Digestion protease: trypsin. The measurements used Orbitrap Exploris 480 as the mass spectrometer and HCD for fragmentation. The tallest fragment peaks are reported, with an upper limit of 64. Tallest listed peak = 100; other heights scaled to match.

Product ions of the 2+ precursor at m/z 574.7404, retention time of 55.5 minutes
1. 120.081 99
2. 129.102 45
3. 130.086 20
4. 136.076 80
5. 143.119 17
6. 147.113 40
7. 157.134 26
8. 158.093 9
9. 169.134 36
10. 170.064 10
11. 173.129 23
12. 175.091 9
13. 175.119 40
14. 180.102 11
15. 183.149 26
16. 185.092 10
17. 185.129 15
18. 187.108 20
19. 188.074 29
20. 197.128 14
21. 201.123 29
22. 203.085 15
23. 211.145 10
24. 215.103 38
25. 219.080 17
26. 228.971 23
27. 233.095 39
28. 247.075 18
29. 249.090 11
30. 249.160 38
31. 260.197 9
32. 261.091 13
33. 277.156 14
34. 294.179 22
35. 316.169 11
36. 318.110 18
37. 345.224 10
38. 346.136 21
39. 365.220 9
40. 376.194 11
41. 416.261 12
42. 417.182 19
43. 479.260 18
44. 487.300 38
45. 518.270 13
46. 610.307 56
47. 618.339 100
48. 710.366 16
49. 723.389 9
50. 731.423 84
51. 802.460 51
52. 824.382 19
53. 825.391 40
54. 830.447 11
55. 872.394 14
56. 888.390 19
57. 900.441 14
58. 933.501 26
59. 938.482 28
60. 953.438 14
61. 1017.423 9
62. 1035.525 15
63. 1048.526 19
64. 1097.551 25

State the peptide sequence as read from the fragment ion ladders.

Neutral mass 1147.466 Da (precursor m/z 574.7404, 2+).

y ladder (C-terminus first), start = water + proton (19.018):
y1 147.113: +128.095 = K
y2 294.179: +147.066 = F
y3 365.220: +71.041 = A
y4 479.260: +114.040 = N
y(n) 888.390: +409.130 = a stretch of undetermined residues
y(n) 1017.423: +129.033 = E
Gap from the last y ion to MH+: 131.05 = M

Combined: ME<409.130>NAFK. These steps give only the mass of each gap.

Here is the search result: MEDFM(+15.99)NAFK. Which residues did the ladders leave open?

DFM(+15.99) accounts for the 409.130 gap (calc. 409.131).
Calculated mass 1147.468 Da; observed 1147.466 Da.

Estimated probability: 0.90
Other contenders: M(+15.99)EDFMNAFK 0.05
Fragment ions, taking the likeliest candidate: 147.11 = y1, 294.18 = y2, 365.22 = y3, 479.26 = y4, 888.39 = y7, 1017.42 = y8, 261.09 = b2, 129.10 = y1-H2O, 130.09 = y1-NH3, 277.16 = y2-NH3, 953.44 = y8-CH4SO, 233.10 = a2, 120.08 = imm(F)